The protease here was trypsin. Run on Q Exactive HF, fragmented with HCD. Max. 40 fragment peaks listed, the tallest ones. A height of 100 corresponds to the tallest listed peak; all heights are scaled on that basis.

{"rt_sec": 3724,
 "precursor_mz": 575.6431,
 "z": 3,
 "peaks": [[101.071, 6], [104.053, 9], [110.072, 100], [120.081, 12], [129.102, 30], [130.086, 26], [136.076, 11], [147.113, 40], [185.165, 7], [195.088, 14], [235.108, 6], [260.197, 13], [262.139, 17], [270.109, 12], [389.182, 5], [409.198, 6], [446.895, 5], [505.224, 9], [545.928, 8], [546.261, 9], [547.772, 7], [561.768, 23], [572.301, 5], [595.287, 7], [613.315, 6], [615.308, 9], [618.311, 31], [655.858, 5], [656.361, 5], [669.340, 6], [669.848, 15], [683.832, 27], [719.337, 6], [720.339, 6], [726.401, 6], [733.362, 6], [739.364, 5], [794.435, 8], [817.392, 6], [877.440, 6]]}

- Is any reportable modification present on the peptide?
  The answer is no.

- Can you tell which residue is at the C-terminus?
  Lysine (K)

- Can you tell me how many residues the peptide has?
  Number of residues: 15.

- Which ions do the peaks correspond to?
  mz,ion
110.072,Imm-H
147.113,y(1)
618.311,b(11)++
129.102,y(1)-H2O
683.832,b(12)++
130.086,y(1)-NH3
561.768,b(10)++
195.088,b(2)
260.197,y(2)
104.053,Imm-M
505.224,b(9)++
794.435,y(14)++
101.071,Imm-Q
733.362,b(13)++

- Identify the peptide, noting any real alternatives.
  HGAEDRTQNIIMVLK
How sure: confident

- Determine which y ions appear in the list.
  y1, y2 and y14.

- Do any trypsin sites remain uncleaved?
  missed=1; after R6.

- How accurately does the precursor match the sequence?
  Calculated m/z: 575.6419; error: +2.0 ppm.